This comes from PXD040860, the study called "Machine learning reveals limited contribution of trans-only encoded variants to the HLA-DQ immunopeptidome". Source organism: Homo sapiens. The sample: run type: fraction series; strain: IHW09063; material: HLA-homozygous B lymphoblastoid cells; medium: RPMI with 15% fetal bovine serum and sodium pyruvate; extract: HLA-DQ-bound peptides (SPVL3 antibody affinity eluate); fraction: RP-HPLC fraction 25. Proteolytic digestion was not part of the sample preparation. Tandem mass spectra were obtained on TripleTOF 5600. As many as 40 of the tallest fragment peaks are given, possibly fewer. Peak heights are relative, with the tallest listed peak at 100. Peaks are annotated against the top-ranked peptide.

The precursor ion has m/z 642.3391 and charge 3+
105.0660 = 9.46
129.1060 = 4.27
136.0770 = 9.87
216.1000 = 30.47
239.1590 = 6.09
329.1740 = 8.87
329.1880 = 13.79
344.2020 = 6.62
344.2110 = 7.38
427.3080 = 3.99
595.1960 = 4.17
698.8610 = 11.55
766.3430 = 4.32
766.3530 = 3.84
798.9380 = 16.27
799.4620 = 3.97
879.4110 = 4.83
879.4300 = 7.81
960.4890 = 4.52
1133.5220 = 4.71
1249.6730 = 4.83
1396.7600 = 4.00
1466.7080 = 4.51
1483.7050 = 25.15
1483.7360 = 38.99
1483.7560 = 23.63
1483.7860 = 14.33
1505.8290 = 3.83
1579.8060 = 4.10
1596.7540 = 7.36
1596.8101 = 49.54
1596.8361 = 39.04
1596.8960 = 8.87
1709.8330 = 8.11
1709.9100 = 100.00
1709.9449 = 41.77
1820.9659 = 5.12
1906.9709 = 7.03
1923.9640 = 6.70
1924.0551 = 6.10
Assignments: {"imm(Y)": 136.0770, "b2": 216.1000, "b3": 329.1880, "y11^2": 698.8610, "y6": 766.3430, "y13^2": 798.9380, "y7": 879.4300, "y9-NH3": 1133.5220, "y10": 1249.6730, "y11": 1396.7600, "y12-NH3": 1466.7080, "y12": 1483.7360, "y13-NH3": 1579.8060, "y13": 1596.8101, "y14": 1709.9100, "y15-NH3": 1820.9659}
Top candidate: SQLLSFVRDLNQYRAD
ID confidence: fairly high, 90%
Elemental formula: C84H133N25O27 | Calculated mass: 1923.9803 Da | Mass error: +7.9 ppm | Backbone bonds with an ion: 7 of 15 | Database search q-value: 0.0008 | Precursor neutral mass: 1923.995 Da